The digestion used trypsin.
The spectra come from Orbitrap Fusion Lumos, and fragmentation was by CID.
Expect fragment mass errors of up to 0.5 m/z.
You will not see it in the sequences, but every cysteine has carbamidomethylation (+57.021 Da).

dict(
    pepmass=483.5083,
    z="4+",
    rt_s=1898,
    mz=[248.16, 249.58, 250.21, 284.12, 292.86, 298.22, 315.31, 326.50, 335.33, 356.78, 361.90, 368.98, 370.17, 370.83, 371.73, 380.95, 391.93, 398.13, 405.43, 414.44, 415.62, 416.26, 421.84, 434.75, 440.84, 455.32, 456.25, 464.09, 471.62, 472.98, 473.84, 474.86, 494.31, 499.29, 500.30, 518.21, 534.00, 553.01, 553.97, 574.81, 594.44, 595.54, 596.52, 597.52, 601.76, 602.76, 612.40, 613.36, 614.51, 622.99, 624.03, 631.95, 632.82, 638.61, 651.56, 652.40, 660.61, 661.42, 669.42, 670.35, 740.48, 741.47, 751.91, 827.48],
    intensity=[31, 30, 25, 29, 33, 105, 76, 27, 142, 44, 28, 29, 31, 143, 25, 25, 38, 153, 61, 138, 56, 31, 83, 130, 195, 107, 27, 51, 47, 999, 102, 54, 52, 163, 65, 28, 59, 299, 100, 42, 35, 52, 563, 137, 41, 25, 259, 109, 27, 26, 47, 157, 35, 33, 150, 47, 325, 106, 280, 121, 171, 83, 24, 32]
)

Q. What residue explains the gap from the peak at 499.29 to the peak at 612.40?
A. Gap of 113.11 observed, consistent with residue mass 113.08 for leucine or isoleucine (L/I).

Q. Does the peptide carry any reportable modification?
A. No, none.

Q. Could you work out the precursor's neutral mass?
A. 1930.004 Da, the result of (m/z minus 1.00728) times 4.

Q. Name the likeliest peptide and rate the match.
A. {"KWPSLGASCPSHVHLVR": 0.99}

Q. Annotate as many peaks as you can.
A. b2-NH3 = 298.22 | b2 = 315.31 | b6++ = 335.33 | b7++ = 370.83 | y10+++ = 398.13 | b8++ = 414.44 | y11+++ = 421.84 | y12+++ = 440.84 | y8++ = 472.98 | b9++ = 494.31 | b4 = 499.29 | b4 13C = 500.30 | y9++ = 553.01 | y10++ = 596.52 | b5 = 612.40 | b5 13C = 613.36 | y11++ = 631.95 | y12-H2O++ or b6-H2O = 651.56 | y12++ = 660.61 | b6 = 669.42 | b6 13C = 670.35 | b7 = 740.48 | b7 13C = 741.47 | b8 = 827.48

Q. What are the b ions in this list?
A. b2, b4, b5, b6, b7, b8 and b9.